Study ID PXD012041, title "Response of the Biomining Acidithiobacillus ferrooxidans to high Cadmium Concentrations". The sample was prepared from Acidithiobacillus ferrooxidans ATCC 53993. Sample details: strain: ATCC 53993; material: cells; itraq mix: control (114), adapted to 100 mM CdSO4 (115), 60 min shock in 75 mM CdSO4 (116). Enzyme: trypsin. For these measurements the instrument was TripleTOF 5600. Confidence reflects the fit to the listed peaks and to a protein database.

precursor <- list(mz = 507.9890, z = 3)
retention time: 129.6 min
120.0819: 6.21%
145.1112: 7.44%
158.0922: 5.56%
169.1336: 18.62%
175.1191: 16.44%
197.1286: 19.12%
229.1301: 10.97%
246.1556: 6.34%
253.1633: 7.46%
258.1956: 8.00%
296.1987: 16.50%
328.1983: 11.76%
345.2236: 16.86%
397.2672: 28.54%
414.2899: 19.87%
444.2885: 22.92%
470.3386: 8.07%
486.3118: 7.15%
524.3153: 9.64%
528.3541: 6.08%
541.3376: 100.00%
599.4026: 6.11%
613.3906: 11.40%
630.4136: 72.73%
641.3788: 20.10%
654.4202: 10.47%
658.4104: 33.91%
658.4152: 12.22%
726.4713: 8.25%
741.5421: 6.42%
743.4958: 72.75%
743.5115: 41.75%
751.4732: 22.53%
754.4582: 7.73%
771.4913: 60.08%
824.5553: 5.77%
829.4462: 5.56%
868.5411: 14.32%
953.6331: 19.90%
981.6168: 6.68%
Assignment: (+144.10)-LRPFLPLPVVAR
Certainty: high
PTMs: an iTRAQ 4-plex tag on the N-terminus | Molecular formula: C71[13C]3H124N19[15N]O14 | Error: -14.8 ppm | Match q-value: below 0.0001 | Protein: glycine dehydrogenase (aminomethyl-transferring) (DN052_02095, A0A2W1K911) | Taxon: Acidithiobacillus ferrooxidans | Measured neutral mass: 1520.945 Da | Order not shown by the fragments: P3-F4
Fragment assignments:
- 175.1191: y1
- 246.1556: y2
- 345.2236: y3
- 444.2885: y4
- 541.3376: y5
- 654.4202: y6
- 751.4732: y7
- 258.1956: b1
- 414.2899: b2
- 658.4152: b4
- 771.4913: b5
- 868.5411: b6
- 981.6168: b7
- 158.0922: y1-NH3
- 229.1301: y2-NH3
- 328.1983: y3-NH3
- 524.3153: y5-NH3
- 397.2672: b2-NH3
- 641.3788: b4-NH3
- 754.4582: b5-NH3
- 630.4136: b10-NH3++
- 743.4958: a5
- 953.6331: a7
- 120.0819: immonium F